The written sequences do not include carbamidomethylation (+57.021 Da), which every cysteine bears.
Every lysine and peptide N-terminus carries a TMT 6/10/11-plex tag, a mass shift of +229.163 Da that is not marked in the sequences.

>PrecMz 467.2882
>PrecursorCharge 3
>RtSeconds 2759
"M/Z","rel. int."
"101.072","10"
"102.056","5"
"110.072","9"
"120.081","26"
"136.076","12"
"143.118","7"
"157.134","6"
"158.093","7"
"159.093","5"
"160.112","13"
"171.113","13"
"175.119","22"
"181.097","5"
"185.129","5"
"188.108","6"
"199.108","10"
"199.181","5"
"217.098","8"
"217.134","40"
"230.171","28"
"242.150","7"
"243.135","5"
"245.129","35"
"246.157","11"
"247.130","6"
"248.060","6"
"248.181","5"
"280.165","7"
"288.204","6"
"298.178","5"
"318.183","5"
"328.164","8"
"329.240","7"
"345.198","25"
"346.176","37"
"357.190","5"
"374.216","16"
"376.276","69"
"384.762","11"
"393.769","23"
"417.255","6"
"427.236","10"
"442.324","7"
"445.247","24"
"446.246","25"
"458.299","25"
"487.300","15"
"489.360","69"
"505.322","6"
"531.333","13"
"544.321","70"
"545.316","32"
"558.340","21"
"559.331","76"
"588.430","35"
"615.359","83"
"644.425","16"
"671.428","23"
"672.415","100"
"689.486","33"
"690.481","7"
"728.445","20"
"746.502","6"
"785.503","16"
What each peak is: imm. Q 101.072, y1-NH3 158.093, y1 175.119, tag ion 230.171, internal-IAG 242.150, y2 246.157, b1 345.198, y3-NH3 357.190, y3 374.216, b2 446.246, y4 487.300, a3 531.333, y5 544.321, b3 559.331, y6 615.359, b4 672.415, y7 728.445, b5 785.503
Possible sequences: {"N[+0.9840]TLLIAGLQAR": "very high, 99%"}
Modifications: deamidation on N1 | Chemical formula: C59[13C]4H111N16[15N]O18 | Error: +2.2 ppm | Intensity explained: 43% | Backbone bonds with an ion: 10 of 10 | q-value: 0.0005 | Observed mass: 1398.843 Da

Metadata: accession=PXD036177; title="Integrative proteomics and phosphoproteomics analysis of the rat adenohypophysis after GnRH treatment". The sample was prepared from Rattus norvegicus. Digestion protease: trypsin. For these measurements the instrument was Q Exactive HF and fragmentation was done by HCD.